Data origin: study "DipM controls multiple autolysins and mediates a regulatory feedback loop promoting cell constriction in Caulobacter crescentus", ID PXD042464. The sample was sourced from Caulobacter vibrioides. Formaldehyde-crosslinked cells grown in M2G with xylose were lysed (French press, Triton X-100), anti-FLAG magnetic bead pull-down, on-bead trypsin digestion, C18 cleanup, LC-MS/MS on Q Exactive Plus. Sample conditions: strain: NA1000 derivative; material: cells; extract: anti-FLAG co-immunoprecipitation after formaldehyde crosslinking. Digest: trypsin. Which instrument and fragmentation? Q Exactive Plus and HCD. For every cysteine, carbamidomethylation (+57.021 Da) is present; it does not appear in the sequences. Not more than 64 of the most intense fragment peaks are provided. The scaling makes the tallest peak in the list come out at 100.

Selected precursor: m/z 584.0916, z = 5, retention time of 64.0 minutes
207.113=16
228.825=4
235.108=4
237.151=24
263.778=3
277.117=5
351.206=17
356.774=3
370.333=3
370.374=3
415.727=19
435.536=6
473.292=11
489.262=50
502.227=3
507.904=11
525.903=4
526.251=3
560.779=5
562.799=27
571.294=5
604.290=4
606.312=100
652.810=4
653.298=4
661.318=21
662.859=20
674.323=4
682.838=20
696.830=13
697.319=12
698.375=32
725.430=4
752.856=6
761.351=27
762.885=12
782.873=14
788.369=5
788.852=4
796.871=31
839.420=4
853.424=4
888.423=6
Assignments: y4 473.292, y4^2 237.151, y6^2 351.206, y7^2 415.727, y8^2 489.262, y9^2 562.799, y10^2 606.312, y11^2 662.859, y12^2 698.375, y13^2 762.885, b9^2 560.779, b10^2 604.290, b11^2 661.318, b12^2 696.830, b13^2 761.351, b14^2 796.871, b15^2 853.424, y5-NH3 571.294, b11-NH3^2 652.810, b14-NH3^2 788.369, b16-NH3^2 888.423, int(SF-CO) 207.113, int(SF) 235.108, int(FE) 277.117
Top hit: KIAQWQLVDSNAEALSFFELDAARR + a calcium ion in place of two protons (+37.947 Da) (site open) (90%)
Protein match: Soluble lytic murein transglycosylase SdpA (sdpA, A0A0H3C7P1) | Observed mass: 2915.422 Da